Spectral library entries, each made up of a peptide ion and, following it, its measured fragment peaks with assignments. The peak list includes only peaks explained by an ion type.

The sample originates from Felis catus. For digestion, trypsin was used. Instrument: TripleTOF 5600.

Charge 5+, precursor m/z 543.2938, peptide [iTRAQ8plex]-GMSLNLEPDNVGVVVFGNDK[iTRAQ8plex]
157.098 / 21.1% internal VG
213.087 / 33.5% internal PD
305.209 / 25.2% whole tag
327.131 / 56.3% internal PDN
362.233 / 80.6% b(1)
451.314 / 68.2% y(1)
465.272 / 26.5% a(2)
483.219 / 14.2% internal PDNVG
493.273 / 52.6% b(2)
552.317 / 11.0% a(3)
562.290 / 41.1% b(3)-H2O
566.343 / 26.2% y(2)
580.302 / 100.0% b(3)
675.373 / 12.5% b(4)-H2O
693.394 / 24.7% b(4)
720.391 / 9.7% y(4)-NH3
737.406 / 34.5% y(4)
807.445 / 51.8% b(5)
884.470 / 12.3% y(5)
920.508 / 13.9% b(6)
1049.555 / 13.2% b(7)
Conf.: very strong

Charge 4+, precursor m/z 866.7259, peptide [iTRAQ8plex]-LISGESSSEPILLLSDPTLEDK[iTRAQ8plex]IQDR
175.120 / 43.3% y(1)
305.209 / 23.3% whole tag
324.226 / 53.6% internal PIL
418.205 / 12.0% y(3)
418.300 / 61.1% b(1)
531.287 / 14.1% y(4)
531.375 / 68.4% b(2)
600.397 / 11.2% b(3)-H2O
618.404 / 22.5% b(3)
675.434 / 22.9% b(4)
804.477 / 49.6% b(5)
873.490 / 11.9% b(6)-H2O
891.487 / 26.4% b(6)
960.542 / 10.9% b(7)-H2O
963.586 / 18.8% y(5)
974.022 / 14.2% y(14)++
978.526 / 20.0% b(7)
1047.553 / 21.9% b(8)-H2O
1176.617 / 14.8% b(9)-H2O
1194.634 / 59.6% b(9)
1291.651 / 13.3% b(10)
1404.741 / 16.2% b(11)
1518.835 / 100.0% y(10)
1633.840 / 15.7% y(11)
1720.884 / 20.4% y(12)
1833.964 / 28.4% y(13)
Conf.: very strong

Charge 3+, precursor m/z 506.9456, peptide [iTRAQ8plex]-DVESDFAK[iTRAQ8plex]
102.056 / 6.1% immonium E
203.067 / 2.9% internal SD
229.117 / 3.3% internal VE
305.209 / 6.1% whole tag
420.237 / 100.0% b(1)
451.313 / 50.4% y(1)
491.312 / 9.7% a(2)
519.306 / 37.5% b(2)
522.350 / 33.5% y(2)
620.348 / 3.3% a(3)
648.341 / 15.8% b(3)
669.428 / 3.2% y(3)
717.363 / 2.6% b(4)-H2O
735.378 / 5.3% b(4)
832.398 / 5.0% b(5)-H2O
850.405 / 49.0% b(5)
Conf.: very strong

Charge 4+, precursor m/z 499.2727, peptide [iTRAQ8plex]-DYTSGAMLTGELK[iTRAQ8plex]
104.054 / 9.7% immonium M
136.077 / 66.8% immonium Y
216.099 / 11.0% internal SGA
305.213 / 15.3% whole tag
420.240 / 84.0% b(1)
451.316 / 100.0% y(1)
555.310 / 9.4% a(2)
564.396 / 20.4% y(2)
583.293 / 21.8% b(2)
828.411 / 12.3% b(5)
899.426 / 27.2% b(6)
1030.477 / 14.7% b(7)
Conf.: very strong

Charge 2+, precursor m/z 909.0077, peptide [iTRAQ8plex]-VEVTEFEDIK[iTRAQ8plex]
231.096 / 1.6% internal TE
305.210 / 9.3% whole tag
376.285 / 4.7% a(1)
404.281 / 32.2% b(1)
451.319 / 19.3% y(1)
505.326 / 3.2% a(2)
533.321 / 26.0% b(2)
564.403 / 22.4% y(2)
604.406 / 1.8% a(3)
632.391 / 14.2% b(3)
679.429 / 3.4% y(3)
715.422 / 3.3% b(4)-H2O
733.442 / 5.1% b(4)
808.462 / 2.2% y(4)
862.480 / 10.0% b(5)
955.541 / 5.1% y(5)
1009.546 / 4.3% b(6)
1084.588 / 2.2% y(6)
1138.581 / 3.6% b(7)
1185.631 / 4.2% y(7)
1253.603 / 13.0% b(8)
1284.716 / 2.7% y(8)
1366.707 / 5.5% b(9)
1413.735 / 3.5% y(9)
1817.017 / 100.0% precursor
Conf.: very strong